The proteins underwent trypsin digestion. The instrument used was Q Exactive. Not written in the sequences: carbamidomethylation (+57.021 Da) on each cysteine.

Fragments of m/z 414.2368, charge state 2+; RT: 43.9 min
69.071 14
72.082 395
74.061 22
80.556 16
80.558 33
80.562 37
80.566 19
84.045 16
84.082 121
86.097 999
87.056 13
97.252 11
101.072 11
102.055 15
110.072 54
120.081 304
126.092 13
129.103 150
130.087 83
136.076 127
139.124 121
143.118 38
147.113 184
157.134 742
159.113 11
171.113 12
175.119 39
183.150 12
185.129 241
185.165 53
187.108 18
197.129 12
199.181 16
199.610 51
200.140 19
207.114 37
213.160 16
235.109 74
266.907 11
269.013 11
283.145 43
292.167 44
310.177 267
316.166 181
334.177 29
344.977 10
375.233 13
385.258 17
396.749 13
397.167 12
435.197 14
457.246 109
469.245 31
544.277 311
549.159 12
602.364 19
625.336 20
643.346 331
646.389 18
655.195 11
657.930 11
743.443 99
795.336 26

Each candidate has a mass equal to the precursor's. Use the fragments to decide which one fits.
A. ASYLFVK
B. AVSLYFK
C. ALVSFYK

Answer: C

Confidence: 99%
What each peak is: 86.097 = imm(L/I); 157.134 = a2; 72.082 = imm(V); 643.346 = y5; 544.277 = y4; 120.081 = imm(F); 310.177 = y2; 185.129 = b2; 147.113 = y1; 316.166 = internal-VSF-18; 129.103 = y1-18; 136.076 = imm(Y); 84.082 = imm(K-17); 457.246 = y3; 130.087 = y1-17; 235.109 = internal-SF; 185.165 = internal-LV-28; 292.167 = y2-18; 207.114 = internal-SF-28; 334.177 = internal-VSF; 625.336 = y5-18; 187.108 = internal-VS; 213.160 = internal-LV; 159.113 = internal-VS-28